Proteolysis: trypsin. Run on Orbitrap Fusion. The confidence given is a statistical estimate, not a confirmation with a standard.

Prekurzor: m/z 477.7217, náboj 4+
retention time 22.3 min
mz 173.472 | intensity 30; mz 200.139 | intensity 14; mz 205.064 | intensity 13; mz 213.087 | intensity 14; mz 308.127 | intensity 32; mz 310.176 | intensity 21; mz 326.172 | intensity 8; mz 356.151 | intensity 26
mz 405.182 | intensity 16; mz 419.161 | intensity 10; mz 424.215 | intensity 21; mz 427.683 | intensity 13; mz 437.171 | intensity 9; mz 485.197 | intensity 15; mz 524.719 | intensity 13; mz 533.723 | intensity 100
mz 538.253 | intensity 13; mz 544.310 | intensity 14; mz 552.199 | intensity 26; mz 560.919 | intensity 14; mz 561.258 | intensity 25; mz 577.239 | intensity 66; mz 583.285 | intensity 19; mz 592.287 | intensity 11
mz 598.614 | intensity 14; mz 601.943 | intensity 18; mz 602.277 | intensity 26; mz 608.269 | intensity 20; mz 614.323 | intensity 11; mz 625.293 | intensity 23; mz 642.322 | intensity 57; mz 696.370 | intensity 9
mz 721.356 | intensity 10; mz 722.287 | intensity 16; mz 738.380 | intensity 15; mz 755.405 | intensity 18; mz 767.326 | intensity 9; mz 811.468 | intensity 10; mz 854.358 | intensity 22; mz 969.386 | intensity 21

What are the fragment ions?
200.139 [a2]; 213.087 [int PD]; 308.127 [y2]; 356.151 [y9 3+]; 419.161 [y3-H2O]; 427.683 [y7 2+]; 437.171 [y3]; 485.197 [y8 2+]; 524.719 [y9-H2O 2+]; 533.723 [y9 2+]; 552.199 [y4]; 560.919 [y14 3+]; 561.258 [y14 3+ isotope]; 577.239 [y10 2+]; 598.614 [y15 3+]; 614.323 [a5]; 625.293 [b5-NH3]; 642.322 [b5]; 738.380 [b6-NH3]; 755.405 [b6]; 767.326 [y6]; 854.358 [y7]; 969.386 [y8]

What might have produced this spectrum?
NLREEISPDSSKN[+0.9840]EC[+58.0055]K - very strong, 99%

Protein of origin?
Serotransferrin (TF, P09571), residues 329 to 344; it is shared, with other genes numbering 30.

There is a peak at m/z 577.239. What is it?
The identity of the m/z 577.239 peak is y10 2+: the last 10 residues (SPDSSKNECK), charge 2+.

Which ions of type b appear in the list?
b5 and b6.

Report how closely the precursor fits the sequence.
m/z (calc) = 477.7217; error = -0.1 ppm.